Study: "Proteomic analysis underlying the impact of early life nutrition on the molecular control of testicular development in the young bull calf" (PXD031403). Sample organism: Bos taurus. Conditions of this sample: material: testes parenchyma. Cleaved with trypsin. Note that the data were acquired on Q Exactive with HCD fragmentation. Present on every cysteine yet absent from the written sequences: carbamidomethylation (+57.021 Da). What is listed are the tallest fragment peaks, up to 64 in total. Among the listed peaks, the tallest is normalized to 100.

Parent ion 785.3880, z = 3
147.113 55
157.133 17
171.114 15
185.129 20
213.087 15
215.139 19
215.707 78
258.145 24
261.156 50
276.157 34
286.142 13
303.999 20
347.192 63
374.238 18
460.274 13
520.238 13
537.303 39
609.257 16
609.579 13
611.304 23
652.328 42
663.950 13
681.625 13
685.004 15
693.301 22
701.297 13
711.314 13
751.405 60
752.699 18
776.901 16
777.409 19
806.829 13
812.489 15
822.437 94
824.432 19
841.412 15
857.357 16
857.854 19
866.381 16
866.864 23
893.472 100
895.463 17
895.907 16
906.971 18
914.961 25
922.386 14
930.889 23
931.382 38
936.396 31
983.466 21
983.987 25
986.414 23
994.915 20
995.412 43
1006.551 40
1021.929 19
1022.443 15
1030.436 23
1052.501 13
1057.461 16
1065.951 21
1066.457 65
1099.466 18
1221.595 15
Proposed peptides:
- VAMSHFEPNEYIRYDLLEK 90%
PTMs: none; Mass error: +0.4 ppm; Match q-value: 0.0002; Source protein: Aconitate hydratase, mitochondrial (ACO2, P20004); Precursor neutral mass: 2353.142 Da; Order not fixed by the main ion series: V1-A2, S4-H5, P8-L16
Peaks accounted for: y1 (147.11); y2 (276.16); y14++ (914.96); y2-H2O (258.15); b16++ (983.47); y12++ iso1 (777.41); y12++ (776.90); y16+++ (685.00); b2 (171.11); y13++ (841.41)